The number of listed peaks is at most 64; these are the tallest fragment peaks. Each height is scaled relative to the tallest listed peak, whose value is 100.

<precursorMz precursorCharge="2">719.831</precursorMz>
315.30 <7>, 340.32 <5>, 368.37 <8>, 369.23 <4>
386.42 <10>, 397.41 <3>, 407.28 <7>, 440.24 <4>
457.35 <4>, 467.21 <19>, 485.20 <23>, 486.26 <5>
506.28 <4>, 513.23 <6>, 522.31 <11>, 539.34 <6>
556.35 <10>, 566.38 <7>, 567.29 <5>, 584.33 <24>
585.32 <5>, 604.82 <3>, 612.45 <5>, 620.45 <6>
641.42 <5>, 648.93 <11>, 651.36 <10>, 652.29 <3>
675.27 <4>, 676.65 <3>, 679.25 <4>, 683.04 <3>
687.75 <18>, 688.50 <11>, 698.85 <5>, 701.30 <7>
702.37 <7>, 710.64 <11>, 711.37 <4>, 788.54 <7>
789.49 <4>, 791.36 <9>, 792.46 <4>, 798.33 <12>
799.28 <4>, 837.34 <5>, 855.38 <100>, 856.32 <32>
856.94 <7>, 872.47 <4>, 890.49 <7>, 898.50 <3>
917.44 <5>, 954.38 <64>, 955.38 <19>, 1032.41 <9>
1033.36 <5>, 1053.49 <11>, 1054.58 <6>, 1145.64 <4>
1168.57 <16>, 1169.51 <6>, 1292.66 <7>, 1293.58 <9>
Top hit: AAGADVVGM(+15.99)EDLM(+15.99)K (99%)
Chemical formula: C58H99N15O23S2 | Monoisotopic mass: 1437.6480 Da | Bond coverage: 12 of 13 | Precursor neutral mass: 1437.647 Da
Annotation: y3+ at 407.28, y4+ at 522.31, y5+ at 651.36, y6+ at 798.33, y7+ at 855.38, y8+ at 954.38, y9+ at 1053.49, y10+ at 1168.57, y11++ at 620.45, y12++ at 648.93, b6+ at 485.20, b7+ at 584.33, b8+ at 641.42, b10+ at 917.44, b11+ at 1032.41, b12+ at 1145.64, b13+ at 1292.66, y7-H2O+ at 837.34, b6-H2O+ at 467.21, b7-H2O+ at 566.38, a6+ at 457.35, a7+ at 556.35, precursor-H2O++ at 710.64, b6+ isotope at 486.26, b7+ isotope at 585.32, y5+ isotope at 652.29, y6+ isotope at 799.28, y7+ isotope at 856.32, y8+ isotope at 955.38, b11+ isotope at 1033.36, y9+ isotope at 1054.58, y10+ isotope at 1169.51

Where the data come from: Species in the dataset: Bathymodiolus thermophilus and Bathymodiolus azoricus. Conditions of this sample: material: gill tissue. Proteins were subjected to digestion with trypsin. The fragment scans are low resolution (about ±0.5 m/z).